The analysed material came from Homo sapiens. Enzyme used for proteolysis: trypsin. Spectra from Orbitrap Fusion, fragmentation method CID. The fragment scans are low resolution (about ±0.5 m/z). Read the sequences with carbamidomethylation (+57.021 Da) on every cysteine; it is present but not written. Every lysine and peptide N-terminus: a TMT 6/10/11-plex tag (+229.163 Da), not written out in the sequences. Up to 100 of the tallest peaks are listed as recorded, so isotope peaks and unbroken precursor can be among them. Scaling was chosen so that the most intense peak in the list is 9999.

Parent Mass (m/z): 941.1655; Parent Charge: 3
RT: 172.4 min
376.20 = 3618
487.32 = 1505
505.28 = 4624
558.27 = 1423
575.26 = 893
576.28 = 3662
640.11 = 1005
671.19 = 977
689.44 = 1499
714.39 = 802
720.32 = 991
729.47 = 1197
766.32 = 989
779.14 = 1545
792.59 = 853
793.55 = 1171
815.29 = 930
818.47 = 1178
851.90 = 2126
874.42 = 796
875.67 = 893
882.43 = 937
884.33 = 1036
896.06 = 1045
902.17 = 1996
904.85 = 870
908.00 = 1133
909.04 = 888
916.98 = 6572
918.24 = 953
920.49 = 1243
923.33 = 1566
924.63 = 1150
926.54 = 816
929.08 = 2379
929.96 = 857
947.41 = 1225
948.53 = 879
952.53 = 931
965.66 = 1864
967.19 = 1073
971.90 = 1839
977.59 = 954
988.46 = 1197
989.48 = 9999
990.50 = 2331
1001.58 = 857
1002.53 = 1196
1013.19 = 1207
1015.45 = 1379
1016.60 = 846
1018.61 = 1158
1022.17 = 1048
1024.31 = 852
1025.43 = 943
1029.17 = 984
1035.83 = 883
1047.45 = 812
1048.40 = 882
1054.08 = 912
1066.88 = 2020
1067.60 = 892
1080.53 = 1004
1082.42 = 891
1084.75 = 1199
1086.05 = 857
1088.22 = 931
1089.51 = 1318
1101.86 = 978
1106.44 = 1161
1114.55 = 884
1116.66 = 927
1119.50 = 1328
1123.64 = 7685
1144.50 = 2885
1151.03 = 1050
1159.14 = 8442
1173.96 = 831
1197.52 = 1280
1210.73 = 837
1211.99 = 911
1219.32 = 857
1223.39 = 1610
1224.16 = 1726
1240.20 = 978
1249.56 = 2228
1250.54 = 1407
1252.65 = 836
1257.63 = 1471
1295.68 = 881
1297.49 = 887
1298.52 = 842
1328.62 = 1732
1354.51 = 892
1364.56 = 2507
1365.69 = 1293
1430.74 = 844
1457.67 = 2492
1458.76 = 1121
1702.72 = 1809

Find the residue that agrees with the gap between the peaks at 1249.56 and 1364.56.
The peaks are 115.00 apart, matching aspartate (D) with residue mass 115.03.

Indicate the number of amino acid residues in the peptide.
Residue count: 21.

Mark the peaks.
- y_1 +K, 376.20
- y_2 +E, 505.28
- y_3 +A, 576.28
- y_4 +L, 689.44
- y_5 +E, 818.47
- y_6 +E, 947.41
- y_8 +TA, 1119.50
- y_11 +PQI, 1457.67
- y_11^2, 729.47
- y_14^2 +PYD, 916.98
- y_16^2 +PI, 1022.17
- b_7, 989.48
- b_9 +PY, 1249.56
- b_10 +D, 1364.56
- b_13 +PQI, 1702.72
- b_13^2, 851.90
- b_16^2 +TAE, 1002.53
- b_17^2 +E, 1066.88
- b_18^2 +L, 1123.64
- b_19^2 +A, 1159.14
- y_3-H2O, 558.27
- b_15-H2O^2, 929.08
- y_6 iso1, 948.53
- b_7 iso1, 990.50
- b_9 iso1, 1250.54
- b_10 iso1, 1365.69
- y_11 iso1, 1458.76

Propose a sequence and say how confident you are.
TYLGDPIPYDPQITAEELAEK (0.99)